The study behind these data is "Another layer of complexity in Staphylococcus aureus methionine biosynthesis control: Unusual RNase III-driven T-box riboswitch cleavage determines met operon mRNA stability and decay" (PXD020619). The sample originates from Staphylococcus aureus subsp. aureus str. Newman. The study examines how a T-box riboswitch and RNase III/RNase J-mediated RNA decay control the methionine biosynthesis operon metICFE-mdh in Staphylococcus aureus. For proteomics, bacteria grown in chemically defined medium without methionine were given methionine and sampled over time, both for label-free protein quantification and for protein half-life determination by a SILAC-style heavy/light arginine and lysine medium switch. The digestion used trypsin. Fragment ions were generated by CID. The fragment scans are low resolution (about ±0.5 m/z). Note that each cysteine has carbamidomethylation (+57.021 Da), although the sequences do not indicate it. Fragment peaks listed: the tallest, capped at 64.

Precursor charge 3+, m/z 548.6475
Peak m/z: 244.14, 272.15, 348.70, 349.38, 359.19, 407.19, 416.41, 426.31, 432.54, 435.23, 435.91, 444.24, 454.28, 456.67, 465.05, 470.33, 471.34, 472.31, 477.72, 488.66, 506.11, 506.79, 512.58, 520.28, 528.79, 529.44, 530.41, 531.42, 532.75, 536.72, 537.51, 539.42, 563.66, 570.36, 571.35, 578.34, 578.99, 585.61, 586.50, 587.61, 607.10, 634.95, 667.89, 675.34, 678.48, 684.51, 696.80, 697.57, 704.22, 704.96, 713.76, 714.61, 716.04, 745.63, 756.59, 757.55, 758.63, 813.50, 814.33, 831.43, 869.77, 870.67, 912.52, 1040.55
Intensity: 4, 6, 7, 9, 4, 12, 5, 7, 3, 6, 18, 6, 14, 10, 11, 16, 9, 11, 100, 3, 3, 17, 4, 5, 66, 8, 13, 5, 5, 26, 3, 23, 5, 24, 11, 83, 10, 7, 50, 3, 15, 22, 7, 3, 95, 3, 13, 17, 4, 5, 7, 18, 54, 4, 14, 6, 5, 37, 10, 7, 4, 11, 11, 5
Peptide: QCSIVWGVQPVVK(+8.01)K(+8.01)
P(correct): 0.98
Chemical formula: C62[13C]12H122N16[15N]4O19S
Monoisotopic mass: 1642.9200 Da
Precursor error: +0.4 ppm
Share of listed intensity explained: 51%
Backbone bonds with an ion: 8 of 13
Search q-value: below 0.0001
Taxon: Staphylococcus aureus
Observed mass: 1642.921 Da
Order not shown by the fragments: Q1-C2, I4-V5, P10-K13
Annotation: 586.50: y5 | 714.61: y6 | 813.50: y7 | 870.67: y8 | 435.91: y8++ | 528.79: y9++ | 634.95: y11++ | 678.48: y12++ | 831.43: b7 | 416.41: b7++ | 745.63: b13++ | 697.57: y6-NH3 | 359.19: b3-NH3 | 570.36: b5-H2O | 912.52: b8-H2O | 1040.55: b9-H2O | 407.19: y7++ or b7-H2O++ | 472.31: b4-NH3 or y4-NH3 | 578.34: b10++ or y10++ | 587.61: y5 isotope | 814.33: y7 isotope